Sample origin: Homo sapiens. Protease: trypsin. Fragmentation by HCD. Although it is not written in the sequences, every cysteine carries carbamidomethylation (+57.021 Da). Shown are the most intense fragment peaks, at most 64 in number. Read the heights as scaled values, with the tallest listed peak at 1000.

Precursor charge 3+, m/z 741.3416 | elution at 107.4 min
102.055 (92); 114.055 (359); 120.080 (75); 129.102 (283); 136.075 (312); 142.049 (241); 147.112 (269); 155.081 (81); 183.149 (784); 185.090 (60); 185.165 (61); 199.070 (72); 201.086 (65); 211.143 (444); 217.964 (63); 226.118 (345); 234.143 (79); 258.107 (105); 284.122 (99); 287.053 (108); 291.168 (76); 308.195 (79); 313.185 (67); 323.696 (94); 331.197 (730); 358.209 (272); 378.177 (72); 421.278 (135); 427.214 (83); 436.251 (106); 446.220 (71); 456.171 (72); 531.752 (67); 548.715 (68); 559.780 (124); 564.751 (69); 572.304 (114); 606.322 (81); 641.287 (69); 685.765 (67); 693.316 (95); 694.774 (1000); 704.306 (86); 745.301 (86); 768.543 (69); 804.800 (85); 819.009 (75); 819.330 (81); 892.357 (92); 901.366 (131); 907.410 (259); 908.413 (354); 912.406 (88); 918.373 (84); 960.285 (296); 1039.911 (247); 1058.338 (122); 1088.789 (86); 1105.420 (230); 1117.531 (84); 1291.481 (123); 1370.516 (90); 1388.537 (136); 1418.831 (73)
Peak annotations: 147.11 is y1, 234.14 is y2, 331.20 is y3, 446.22 is y4, 704.31 is y6, 819.33 is y7, 1105.42 is y10, 1291.48 is y12, 1388.54 is y13, 694.77 is y13++, 745.30 is y14++, 901.37 is y17++, 211.14 is b2, 308.20 is b3, 421.28 is b4, 129.10 is y1-H2O, 313.19 is y3-H2O, 1370.52 is y13-H2O, 685.77 is y13-H2O++, 892.36 is y17-H2O++, 183.15 is a2, 155.08 is int(PG), 185.09 is int(PS), 226.12 is int(PQ), 284.12 is int(PGE), 436.25 is int(PLPQ), 456.17 is int(PGEGD), 102.06 is imm(E)
Rank 1: PIPLPQSTPGEGDNDEEDPSK
Probability: 99%
Formula: C93H144N24O39
Calculated mass: 2221.0023 Da
Bond coverage: 13 of 20
Protein: Rho guanine nucleotide exchange factor 12 (ARHGEF12, Q9NZN5)
Residues: 1141-1161
Residues whose order the peaks leave open: P1-I2, P5-S7, G10-E11, G12-N14